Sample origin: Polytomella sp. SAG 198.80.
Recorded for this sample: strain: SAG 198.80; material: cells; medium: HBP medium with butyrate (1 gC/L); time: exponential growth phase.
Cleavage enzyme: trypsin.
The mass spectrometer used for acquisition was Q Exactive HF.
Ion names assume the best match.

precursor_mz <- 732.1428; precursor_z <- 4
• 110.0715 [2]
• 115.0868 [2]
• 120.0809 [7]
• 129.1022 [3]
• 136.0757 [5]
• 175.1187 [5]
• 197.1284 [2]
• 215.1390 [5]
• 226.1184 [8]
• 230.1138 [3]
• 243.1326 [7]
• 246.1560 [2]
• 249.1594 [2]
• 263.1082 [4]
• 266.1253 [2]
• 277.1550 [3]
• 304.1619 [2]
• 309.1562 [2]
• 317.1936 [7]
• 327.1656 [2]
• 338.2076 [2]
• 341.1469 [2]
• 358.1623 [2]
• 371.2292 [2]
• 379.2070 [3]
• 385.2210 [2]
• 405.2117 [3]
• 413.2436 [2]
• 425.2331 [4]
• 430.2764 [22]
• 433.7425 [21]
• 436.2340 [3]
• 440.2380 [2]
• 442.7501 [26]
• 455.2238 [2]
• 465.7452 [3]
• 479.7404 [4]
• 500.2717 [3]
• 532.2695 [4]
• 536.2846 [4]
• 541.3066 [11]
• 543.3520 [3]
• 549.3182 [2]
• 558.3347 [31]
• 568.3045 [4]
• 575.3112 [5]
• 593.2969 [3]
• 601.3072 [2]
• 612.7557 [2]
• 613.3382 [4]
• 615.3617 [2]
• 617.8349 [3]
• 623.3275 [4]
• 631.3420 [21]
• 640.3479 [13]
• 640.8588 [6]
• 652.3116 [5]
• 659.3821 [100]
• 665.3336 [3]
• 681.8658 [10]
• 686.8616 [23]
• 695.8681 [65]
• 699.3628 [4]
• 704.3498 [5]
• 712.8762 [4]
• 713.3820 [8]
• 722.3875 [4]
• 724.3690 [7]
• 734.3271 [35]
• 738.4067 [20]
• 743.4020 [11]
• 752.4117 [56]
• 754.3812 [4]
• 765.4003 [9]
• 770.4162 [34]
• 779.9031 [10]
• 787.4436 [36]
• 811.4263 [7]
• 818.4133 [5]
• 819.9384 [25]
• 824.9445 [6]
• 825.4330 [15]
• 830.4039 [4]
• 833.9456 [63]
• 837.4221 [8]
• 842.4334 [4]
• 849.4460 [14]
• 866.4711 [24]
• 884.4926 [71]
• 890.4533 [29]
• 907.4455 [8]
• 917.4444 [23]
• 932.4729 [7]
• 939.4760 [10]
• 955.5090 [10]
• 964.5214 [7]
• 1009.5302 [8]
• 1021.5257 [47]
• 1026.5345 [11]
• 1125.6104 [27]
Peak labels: y1 +R at 175.1187, y2 +A at 246.1560, y3 +A at 317.1936, y4 +L at 430.2764, y5 +Q at 558.3347, y6 +T at 659.3821, y7 +Q at 787.4436, y8 +P at 884.4926, y8(2+) at 442.7501, b2 +EL at 243.1326, b7 at 842.4334, b8 +L at 955.5090, b9 +A at 1026.5345, b10 +V at 1125.6104, b12(2+) +HQ at 695.8681, b13(2+) +L at 752.4117, b14(2+) +Y at 833.9456, b17(2+) +IFD at 1021.5257, y5-17 at 541.3066, y7-17 at 770.4162, y7-18(2+) at 385.2210, y8-18(2+) at 433.7425, b3-18 at 338.2076, b9-17 at 1009.5302, b11-17(2+) at 623.3275, b12-18(2+) at 686.8616, b13-18(2+) at 743.4020, b14-18(2+) at 824.9445, b14-17(2+) at 825.4330, a2 at 215.1390, internal PQ at 226.1184, internal QT at 230.1138, internal LY-28 at 249.1594, internal HQ at 266.1253, internal LY at 277.1550, internal PQT-18 at 309.1562, internal PQT at 327.1656, internal DPQ at 341.1469, internal LED at 358.1623, internal HQL at 379.2070, internal QLY at 405.2117, internal PQTQ at 455.2238, internal PQTQL at 568.3045, immonium H at 110.0715, immonium F at 120.0809, immonium Y at 136.0757
Putative IDs:
#1 ELLEDKNLAVHQLYIFDPQTQLAAR (confident, 99%)
Elemental formula: C132H209N35O40 | Share of listed intensity explained: 66% | Cleavages seen: 16 of 24 | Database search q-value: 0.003 | Protein match: Gamma carbonic anhydrase (PPAR00522_LOCUS14646, A0A7S0YK00) | Position in protein: 283-307 | Neutral mass: 2924.542 Da